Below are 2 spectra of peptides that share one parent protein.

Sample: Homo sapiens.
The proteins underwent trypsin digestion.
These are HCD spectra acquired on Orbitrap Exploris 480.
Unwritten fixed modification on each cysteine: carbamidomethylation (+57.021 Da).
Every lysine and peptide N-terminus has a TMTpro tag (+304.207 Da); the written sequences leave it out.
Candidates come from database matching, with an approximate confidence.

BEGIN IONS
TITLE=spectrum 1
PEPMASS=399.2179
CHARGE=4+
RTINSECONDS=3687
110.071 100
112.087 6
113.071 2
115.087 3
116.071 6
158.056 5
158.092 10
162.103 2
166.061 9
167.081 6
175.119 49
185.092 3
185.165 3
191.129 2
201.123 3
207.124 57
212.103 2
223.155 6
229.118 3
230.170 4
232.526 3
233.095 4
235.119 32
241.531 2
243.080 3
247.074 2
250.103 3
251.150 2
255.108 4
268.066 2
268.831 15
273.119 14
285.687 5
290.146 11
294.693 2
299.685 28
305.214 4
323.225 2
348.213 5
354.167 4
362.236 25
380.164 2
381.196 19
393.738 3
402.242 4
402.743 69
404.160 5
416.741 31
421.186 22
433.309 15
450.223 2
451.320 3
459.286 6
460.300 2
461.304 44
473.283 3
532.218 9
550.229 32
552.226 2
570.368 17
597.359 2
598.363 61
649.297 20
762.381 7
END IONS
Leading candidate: GVHPHIVEMDR
Estimated confidence: firm
Annotation: immonium H at 110.071, immonium R-NH3 at 112.087, y1-NH3 at 158.092, y1 at 175.119, int(VE-CO) at 201.123, int(HP-CO) at 207.124, int(HI-CO) at 223.155, int(VE) at 229.118, int(HP) at 235.119, int(MD) at 247.074, int(HI) at 251.150, y2-NH3 at 273.119, y2 at 290.146, b3 2+ at 299.685, intact tag at 305.214, b4 2+ at 348.213, b1 at 362.236, y3-NH3 at 404.160, b5 2+ at 416.741, y3 at 421.186, a2 at 433.309, y7 2+ at 450.223, b2 at 461.304, b6 2+ at 473.283, y4-H2O at 532.218, y4 at 550.229, a3 at 570.368, b3 at 598.363, y5 at 649.297, y6 at 762.381

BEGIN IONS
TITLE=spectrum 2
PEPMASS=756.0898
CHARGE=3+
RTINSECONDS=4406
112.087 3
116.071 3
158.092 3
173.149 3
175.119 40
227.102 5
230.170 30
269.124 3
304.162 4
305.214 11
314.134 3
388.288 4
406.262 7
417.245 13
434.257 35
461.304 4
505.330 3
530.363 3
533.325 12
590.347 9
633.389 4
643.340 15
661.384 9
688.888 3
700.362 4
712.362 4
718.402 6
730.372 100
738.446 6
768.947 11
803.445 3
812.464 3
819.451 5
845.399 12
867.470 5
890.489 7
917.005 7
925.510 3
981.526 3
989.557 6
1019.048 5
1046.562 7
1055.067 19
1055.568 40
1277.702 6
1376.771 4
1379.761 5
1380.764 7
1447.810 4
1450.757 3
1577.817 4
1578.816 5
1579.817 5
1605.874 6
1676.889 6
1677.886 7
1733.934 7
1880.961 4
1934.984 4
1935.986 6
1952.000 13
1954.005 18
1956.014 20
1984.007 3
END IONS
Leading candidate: EVGAGTAVKDSPEIER
Estimated confidence: firm
Annotation: immonium R-NH3 at 112.087, y1-NH3 at 158.092, y1 at 175.119, int(PE) at 227.102, y2 at 304.162, intact tag at 305.214, int(SPE) at 314.134, a1 at 406.262, y3 at 417.245, b1 at 434.257, a2 at 505.330, b2 at 533.325, b3 at 590.347, a4 at 633.389, y5 at 643.340, b4 at 661.384, y9 2+ at 688.888, y6-H2O at 712.362, b5 at 718.402, y6 at 730.372, b10 2+ at 768.947, y12 2+ at 803.445, b11 2+ at 812.464, b6 at 819.451, y7 at 845.399, y14 2+ at 867.470, b7 at 890.489, y15 2+ at 917.005, b13 2+ at 925.510, b8 at 989.557, y8 at 1277.702, y9 at 1376.771, y10 at 1447.810, y12 at 1605.874, y14 at 1733.934

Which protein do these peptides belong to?
Nebulette (NEBL, O76041).

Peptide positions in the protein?
EVGAGTAVKDSPEIER (598-613), GVHPHIVEMDR (823-833).

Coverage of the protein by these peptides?
27 of its 1014 residues (3%).